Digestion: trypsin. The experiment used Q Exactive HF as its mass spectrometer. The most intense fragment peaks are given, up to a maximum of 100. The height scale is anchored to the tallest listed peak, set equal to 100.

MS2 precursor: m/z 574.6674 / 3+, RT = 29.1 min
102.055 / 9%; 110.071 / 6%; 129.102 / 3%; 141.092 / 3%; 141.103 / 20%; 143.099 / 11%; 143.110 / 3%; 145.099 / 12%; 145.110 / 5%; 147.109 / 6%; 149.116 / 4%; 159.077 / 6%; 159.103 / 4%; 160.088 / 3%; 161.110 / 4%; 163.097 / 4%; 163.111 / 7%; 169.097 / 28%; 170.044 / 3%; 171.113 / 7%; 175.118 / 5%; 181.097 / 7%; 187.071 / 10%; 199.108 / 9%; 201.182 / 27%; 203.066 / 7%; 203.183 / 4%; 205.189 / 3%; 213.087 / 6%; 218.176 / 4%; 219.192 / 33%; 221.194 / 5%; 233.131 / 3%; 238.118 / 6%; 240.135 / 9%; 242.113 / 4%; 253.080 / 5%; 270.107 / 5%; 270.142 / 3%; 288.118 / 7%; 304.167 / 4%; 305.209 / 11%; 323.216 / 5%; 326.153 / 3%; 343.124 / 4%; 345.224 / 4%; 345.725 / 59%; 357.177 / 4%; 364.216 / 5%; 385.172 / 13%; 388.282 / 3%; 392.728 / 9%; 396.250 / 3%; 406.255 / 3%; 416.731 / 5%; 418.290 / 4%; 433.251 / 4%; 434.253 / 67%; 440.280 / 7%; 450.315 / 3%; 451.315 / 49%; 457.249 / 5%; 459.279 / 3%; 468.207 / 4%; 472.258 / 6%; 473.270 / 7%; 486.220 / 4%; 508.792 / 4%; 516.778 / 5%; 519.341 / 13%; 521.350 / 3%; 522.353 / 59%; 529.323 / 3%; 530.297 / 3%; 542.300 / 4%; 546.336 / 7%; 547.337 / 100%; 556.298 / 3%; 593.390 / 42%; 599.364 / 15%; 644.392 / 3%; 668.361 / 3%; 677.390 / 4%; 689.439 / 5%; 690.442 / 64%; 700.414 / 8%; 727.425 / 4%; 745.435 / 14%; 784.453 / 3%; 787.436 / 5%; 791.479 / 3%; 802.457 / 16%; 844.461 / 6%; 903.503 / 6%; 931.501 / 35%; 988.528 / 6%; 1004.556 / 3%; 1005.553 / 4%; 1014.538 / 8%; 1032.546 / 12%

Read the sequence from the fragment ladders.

Precursor: m/z 574.6674; charge: 3+; neutral mass: 1720.980 Da.

Series: y; read from: C-terminus; start: water plus a proton (19.018):
y1 451.315: +432.297 = K(+304.21)
y2 522.353: +71.038 = A
y3 593.390: +71.037 = A
y4 690.442: +97.052 = P
Last y ion to MH+: 1031.55 = a stretch that the mass alone does not identify

For the b series, read from the N-terminus and start from a proton (1.007):
b1 434.253: +433.246 = E with the terminal +304.21
b2 547.337: +113.084 = L/I
b3 644.392: +97.055 = P
b4 745.435: +101.043 = T
b5 802.457: +57.022 = G
b6 931.501: +129.044 = E
b7 1032.546: +101.045 = T

The assignment is (itraq8)-ELPTGETPAAK(itraq8), and calculation gives its mass as 1720.982 Da. Note that the steps do not separate L from I.

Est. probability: 99%
Ion assignments: {"imm E": 102.055, "internal-PA-CO": 141.103, "internal-TG": 159.077, "internal-PA": 169.097, "internal-PT-CO": 171.113, "internal-PT-H2O": 181.097, "internal-GE": 187.071, "internal-PT": 199.108, "internal-PAA": 240.135, "internal-TGE-H2O": 270.107, "internal-TPA": 270.142, "internal-TGE": 288.118, "tag ion": 305.209, "y4²⁺": 345.725, "internal-PTGE": 385.172, "y5²⁺": 396.250, "a1": 406.255, "b1": 434.253, "y1": 451.315, "internal-PTGET": 486.220, "a2": 519.341, "y2": 522.353, "b2-H2O": 529.323, "b2": 547.337, "y3": 593.390, "b3": 644.392, "y4": 690.442, "b4-H2O": 727.425, "b4": 745.435, "b5-H2O": 784.453, "b5": 802.457, "y6-NH3": 903.503, "b6": 931.501, "a7": 1004.556, "a7 13C": 1005.553, "b7-H2O": 1014.538, "b7": 1032.546}